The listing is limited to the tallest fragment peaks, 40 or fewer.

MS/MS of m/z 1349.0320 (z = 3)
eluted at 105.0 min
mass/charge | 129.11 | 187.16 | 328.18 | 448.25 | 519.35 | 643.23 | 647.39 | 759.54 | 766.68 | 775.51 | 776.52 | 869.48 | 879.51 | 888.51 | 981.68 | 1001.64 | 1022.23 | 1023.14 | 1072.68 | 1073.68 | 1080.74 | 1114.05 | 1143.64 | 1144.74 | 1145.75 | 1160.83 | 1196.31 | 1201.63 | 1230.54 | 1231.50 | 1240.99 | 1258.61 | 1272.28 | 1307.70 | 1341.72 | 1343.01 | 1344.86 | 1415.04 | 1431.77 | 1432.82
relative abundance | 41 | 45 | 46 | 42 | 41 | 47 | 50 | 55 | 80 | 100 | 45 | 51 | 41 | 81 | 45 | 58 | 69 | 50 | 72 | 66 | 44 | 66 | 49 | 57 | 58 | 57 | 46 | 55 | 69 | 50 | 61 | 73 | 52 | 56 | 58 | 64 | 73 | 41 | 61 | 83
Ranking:
#1 TGVACSVSQAQKDELILEGNDIELVSNSAALIQQATTVK via the M+1 peak 40%
#2 TGVACSVSQAQKDELILEGN(deam)DIELVSNSAALIQQATTVK 20%
#3 TGVACSVSQ(deam)AQKDELILEGNDIELVSNSAALIQQATTVK 10%
#4 TGVACSVSQAQ(deam)KDELILEGNDIELVSNSAALIQQATTVK 10%
What each peak is under the best match: y1-H2O = 129.11 | y4 = 448.25 | y5 = 519.35 | y6 = 647.39 | b15^2 = 759.54 | y7 = 775.51 | y7 13C = 776.52 | y8 = 888.51 | y9 = 1001.64 | y10 = 1072.68 | y31^3 = 1114.05 | y11 = 1143.64 | b13-NH3 = 1258.61 | precursor-H2O^3 = 1343.01 | y13 = 1344.86 | y14 = 1431.77

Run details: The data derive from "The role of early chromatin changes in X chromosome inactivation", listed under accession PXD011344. The sample was prepared from Mus musculus. Peptides were produced with trypsin as the protease. Data were collected with HCD fragmentation on Orbitrap Fusion. Fragment tolerance: 0.5 m/z.